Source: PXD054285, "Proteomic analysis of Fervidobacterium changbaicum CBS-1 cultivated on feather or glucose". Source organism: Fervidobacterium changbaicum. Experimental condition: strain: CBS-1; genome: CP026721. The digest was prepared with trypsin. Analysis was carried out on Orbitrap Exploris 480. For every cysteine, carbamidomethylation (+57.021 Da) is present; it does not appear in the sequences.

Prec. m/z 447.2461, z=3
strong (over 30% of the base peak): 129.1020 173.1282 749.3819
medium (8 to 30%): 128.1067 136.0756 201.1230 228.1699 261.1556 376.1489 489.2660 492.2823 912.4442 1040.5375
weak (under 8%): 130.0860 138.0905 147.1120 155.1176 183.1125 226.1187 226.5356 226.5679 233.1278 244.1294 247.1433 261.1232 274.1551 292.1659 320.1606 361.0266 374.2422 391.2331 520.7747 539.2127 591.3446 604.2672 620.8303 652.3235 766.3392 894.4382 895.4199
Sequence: VTVKYPYDLNK
Match confidence: 99%
Mods: none | Elemental formula: C63H98N14O18 | Calculated monoisotopic mass: 1338.7184 Da | Cleavages seen: 10 of 10 | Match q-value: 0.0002 | Taxon: Fervidobacterium changbaicum | Measured neutral mass: 1338.716 Da | Stretches of unproven order: none
Assigned peaks: y_1-H2O = 129.1020; y_1-NH3 = 130.0860; imm(Y) = 136.0756; y_1 = 147.1120; a_2 = 173.1282; b_2-H2O = 183.1125; b_2 = 201.1230; internal-VK = 228.1699; internal-YP-CO = 233.1278; y_2-NH3 = 244.1294; internal-YP = 261.1232; y_2 = 261.1556; internal-KY = 292.1659; y_3 = 374.2422; internal-PYD = 376.1489; internal-VKY = 391.2331; y_4 = 489.2660; internal-TVKY = 492.2823; y_8++ = 520.7747; internal-YPYD = 539.2127; b_5 = 591.3446; y_10++ = 620.8303; y_5 = 652.3235; y_6 = 749.3819; y_7-H2O = 894.4382; y_7-NH3 = 895.4199; y_7 = 912.4442; y_8 = 1040.5375